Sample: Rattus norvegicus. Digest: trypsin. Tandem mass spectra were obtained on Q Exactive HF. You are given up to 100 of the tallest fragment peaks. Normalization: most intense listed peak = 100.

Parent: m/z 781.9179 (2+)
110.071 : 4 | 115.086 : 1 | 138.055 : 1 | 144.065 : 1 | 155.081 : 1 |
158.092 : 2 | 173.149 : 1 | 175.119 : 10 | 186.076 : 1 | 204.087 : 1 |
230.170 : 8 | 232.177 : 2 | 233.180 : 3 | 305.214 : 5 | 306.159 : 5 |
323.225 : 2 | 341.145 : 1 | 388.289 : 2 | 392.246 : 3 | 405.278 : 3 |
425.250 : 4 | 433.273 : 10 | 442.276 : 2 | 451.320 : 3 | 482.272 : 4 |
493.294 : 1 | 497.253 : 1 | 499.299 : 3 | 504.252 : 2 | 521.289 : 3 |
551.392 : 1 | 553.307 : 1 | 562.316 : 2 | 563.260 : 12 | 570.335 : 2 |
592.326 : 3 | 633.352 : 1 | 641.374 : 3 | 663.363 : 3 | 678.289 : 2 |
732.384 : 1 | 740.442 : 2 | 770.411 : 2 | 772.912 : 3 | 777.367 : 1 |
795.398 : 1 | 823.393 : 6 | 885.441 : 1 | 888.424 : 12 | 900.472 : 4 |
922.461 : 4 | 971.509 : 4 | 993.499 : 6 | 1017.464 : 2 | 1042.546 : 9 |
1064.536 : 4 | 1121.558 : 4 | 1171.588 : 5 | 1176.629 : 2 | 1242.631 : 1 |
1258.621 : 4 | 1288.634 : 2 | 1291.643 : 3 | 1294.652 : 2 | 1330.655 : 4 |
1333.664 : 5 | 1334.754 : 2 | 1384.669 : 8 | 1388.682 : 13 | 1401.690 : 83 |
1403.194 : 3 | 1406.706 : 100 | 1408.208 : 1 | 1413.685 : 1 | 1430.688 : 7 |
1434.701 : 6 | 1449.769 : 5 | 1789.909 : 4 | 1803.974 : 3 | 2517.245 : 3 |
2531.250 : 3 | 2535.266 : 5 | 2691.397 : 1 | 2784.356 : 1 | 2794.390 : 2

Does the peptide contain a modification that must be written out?
Yes. Reportable: a TMTpro tag on the N-terminus and carbamidomethylation on C5.

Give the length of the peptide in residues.
The peptide has 13 residues.

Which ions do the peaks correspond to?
{"y1-NH3": 158.09, "y1": 175.12, "cleaved tag": 305.21, "b1": 392.25, "y4-NH3": 425.25, "y4": 442.28, "y5-NH3": 482.27, "a2": 493.29, "y5": 499.30, "b2": 521.29, "y6-NH3": 553.31, "y6": 570.34, "b3": 592.33, "y7": 641.37, "b4": 663.36, "y8": 740.44, "prec-H2O++": 772.91, "a5": 795.40, "b5": 823.39, "y9": 900.47, "b6": 922.46, "y10": 971.51, "b7": 993.50, "y11": 1042.55, "b8": 1064.54, "b9": 1121.56, "y12": 1171.59}

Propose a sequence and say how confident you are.
[+304.2071]-SEAAC[+57.0215]VAAGPGIR
Est. probability: 99%
Could also be: none

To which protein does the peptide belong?
Attractin (Atrn, Q99J86), residues 656 to 668.

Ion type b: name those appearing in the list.
b1, b2, b3, b4, b5, b6, b7, b8 and b9.